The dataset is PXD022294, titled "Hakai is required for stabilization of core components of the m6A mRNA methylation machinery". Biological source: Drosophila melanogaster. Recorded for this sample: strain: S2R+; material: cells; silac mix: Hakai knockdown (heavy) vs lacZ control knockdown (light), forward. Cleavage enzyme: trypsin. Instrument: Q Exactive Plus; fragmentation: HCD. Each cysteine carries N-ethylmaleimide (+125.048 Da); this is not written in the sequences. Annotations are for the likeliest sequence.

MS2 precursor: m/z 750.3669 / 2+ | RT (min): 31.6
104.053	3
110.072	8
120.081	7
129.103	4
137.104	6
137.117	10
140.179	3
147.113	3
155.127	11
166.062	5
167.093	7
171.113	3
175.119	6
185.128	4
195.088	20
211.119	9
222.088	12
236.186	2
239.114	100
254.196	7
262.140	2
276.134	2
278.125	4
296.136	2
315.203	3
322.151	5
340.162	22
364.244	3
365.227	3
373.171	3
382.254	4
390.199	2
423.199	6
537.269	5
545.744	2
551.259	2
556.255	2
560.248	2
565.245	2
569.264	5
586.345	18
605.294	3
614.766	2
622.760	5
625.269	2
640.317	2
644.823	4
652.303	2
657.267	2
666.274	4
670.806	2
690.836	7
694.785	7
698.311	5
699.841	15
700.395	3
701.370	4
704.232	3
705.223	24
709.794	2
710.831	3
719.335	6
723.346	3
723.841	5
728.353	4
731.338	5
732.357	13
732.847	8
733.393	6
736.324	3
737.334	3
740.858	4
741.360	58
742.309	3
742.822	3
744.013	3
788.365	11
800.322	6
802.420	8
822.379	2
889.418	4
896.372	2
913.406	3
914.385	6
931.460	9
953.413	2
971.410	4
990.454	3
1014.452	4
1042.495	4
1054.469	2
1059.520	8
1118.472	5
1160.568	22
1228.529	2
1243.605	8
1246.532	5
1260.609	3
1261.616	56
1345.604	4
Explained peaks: y1 155.127 | y2 254.196 | y3 382.254 | y5 586.345 | y6 701.370 | y7 802.420 | y8 931.460 | y9 1059.520 | y10 1160.568 | y11 1261.616 | y12^2+ 699.841 | b2 239.114 | b3 340.162 | b5 569.264 | b6 698.311 | b8 914.385 | b9 971.410 | b10 1118.472 | b11 1246.532 | b12 1345.604 | y1-H2O 137.117 | y2-H2O 236.186 | y3-H2O 364.244 | y3-NH3 365.227 | y9-NH3 1042.495 | y11-H2O 1243.605 | y12-H2O^2+ 690.836 | b3-H2O 322.151 | b4-H2O 423.199 | b5-H2O 551.259 | b8-H2O 896.372 | b11-H2O 1228.529 | b11-H2O^2+ 614.766 | a2 211.119 | prec-H2O^2+ 741.360 | int. FQ 276.134 | imm(H) 110.072 | imm(F) 120.081
Proposed peptide: THTTQETDGFQVK(+8)
Match probability: 99%
Mods: a heavy SILAC label on K13
Elemental formula: C57[13C]6H98N16[15N]2O24
Precursor mass error: +3.3 ppm
Bond coverage: 12 of 12
Protein's organism: Drosophila melanogaster
Precursor neutral mass: 1498.719 Da
Residues the ladder does not order: none